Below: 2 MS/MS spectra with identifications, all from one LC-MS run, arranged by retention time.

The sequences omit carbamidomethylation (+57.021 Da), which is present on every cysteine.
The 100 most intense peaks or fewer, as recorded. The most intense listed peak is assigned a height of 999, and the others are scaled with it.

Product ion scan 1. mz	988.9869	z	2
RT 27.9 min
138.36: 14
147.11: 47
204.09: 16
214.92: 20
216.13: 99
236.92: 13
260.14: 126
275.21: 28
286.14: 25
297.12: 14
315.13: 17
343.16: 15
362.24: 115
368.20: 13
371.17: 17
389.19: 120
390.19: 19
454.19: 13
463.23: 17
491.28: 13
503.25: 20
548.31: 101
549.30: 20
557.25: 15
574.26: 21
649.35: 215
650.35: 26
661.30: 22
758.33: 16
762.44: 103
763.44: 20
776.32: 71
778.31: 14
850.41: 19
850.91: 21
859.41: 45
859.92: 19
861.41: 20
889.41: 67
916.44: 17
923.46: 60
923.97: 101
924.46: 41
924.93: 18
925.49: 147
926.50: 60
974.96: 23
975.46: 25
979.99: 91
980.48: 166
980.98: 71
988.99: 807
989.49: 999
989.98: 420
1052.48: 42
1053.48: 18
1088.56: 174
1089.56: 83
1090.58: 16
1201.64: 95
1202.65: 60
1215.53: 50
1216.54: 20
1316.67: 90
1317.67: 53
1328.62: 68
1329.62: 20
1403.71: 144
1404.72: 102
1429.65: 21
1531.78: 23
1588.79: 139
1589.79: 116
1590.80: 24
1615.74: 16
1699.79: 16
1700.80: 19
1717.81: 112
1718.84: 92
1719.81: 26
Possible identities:
- MKEGQSDIYYITGESKK	0.99
Monoisotopic mass: 1975.9561 Da
Bond coverage: 16 of 16
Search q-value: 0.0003
Neutral mass: 1975.959 Da
Explained peaks: 989.49 (prec(2+) isotope), 988.99 (prec(2+)), 989.98 (prec(2+) 2nd isotope), 649.35 (y6), 1088.56 (y9), 980.48 (prec-NH3(2+)), 925.49 (y8), 1403.71 (y12), 1588.79 (y14), 260.14 (b2), 389.19 (b3), 1589.79 (y14 isotope), 362.24 (y3), 1717.81 (y15), 762.44 (y7), 1404.72 (y12 isotope), 548.31 (y5), 216.13 (int SK), 1201.64 (y10), 979.99 (prec-H2O(2+)), 1316.67 (y11), 1089.56 (y9 isotope), 776.32 (b7), 980.98 (prec-NH3(2+) isotope), 1328.62 (b11), 889.41 (b8), 923.46 (y16(2+)), 926.50 (y8 isotope), 1317.67 (y11 isotope), 1215.53 (b10), 147.11 (y1), 859.41 (y15(2+)), 1052.48 (b9), 275.21 (y2), 650.35 (y6 isotope), 1590.80 (y14 2nd isotope), 1531.78 (y13), 661.30 (b6), 1429.65 (b12), 574.26 (b5), 850.91 (y15-H2O(2+) isotope), 1329.62 (b11 isotope), 861.41 (a8), 763.44 (y7 isotope), 1700.80 (y15-NH3), 390.19 (b3 isotope), 850.41 (y15-H2O(2+)), 859.92 (y15(2+) isotope), 1053.48 (b9 isotope), 315.13 (int EGQ), 371.17 (b3-H2O), 1615.74 (b14), 1699.79 (y15-H2O), 557.25 (b5-NH3), 297.12 (int EGQ-H2O), 491.28 (y4)

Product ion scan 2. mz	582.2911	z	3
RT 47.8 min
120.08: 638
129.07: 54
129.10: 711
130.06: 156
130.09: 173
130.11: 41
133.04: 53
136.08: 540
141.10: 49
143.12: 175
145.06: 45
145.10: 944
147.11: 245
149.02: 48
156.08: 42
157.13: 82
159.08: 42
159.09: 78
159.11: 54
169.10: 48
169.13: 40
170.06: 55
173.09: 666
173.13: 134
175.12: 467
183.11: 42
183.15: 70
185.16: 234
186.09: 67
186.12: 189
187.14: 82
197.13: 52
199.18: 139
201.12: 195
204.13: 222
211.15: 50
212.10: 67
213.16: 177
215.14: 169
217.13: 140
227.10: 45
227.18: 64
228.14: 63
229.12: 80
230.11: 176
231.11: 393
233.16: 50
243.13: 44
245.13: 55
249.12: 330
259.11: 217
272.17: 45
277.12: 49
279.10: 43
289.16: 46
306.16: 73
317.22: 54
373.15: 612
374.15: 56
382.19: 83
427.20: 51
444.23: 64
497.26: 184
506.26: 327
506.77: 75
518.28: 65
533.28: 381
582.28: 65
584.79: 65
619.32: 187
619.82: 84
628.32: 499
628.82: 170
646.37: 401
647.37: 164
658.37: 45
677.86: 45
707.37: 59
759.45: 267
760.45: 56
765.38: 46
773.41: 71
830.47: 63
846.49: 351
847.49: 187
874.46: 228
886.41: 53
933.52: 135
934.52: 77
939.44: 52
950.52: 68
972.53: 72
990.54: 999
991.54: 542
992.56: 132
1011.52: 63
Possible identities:
- EFNVPFHTDAAQALGK	0.90
Monoisotopic mass: 1743.8580 Da
Bond coverage: 9 of 15
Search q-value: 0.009
Neutral mass: 1743.851 Da
Explained peaks: 129.10 (y1-H2O), 120.08 (imm(F)), 373.15 (b3-H2O), 628.32 (y12(2+)), 249.12 (a2), 506.26 (y10(2+)), 147.11 (y1), 874.46 (y9), 204.13 (y2), 259.11 (b2-H2O), 186.12 (y2-H2O), 619.32 (y12-H2O(2+)), 497.26 (y10-H2O(2+)), 130.09 (y1-NH3), 628.82 (y12(2+) isotope), 619.82 (y12-H2O(2+) isotope), 382.19 (int PFH), 506.77 (y10(2+) isotope), 773.41 (y8), 1011.52 (y10), 374.15 (b3-H2O isotope), 159.11 (y3(2+)), 317.22 (y3), 427.20 (b7-H2O(2+)), 277.12 (b2), 677.86 (y13(2+)), 130.11 (y1-H2O isotope)

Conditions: Proteins were cut into peptides with trypsin. Run on Q Exactive HF.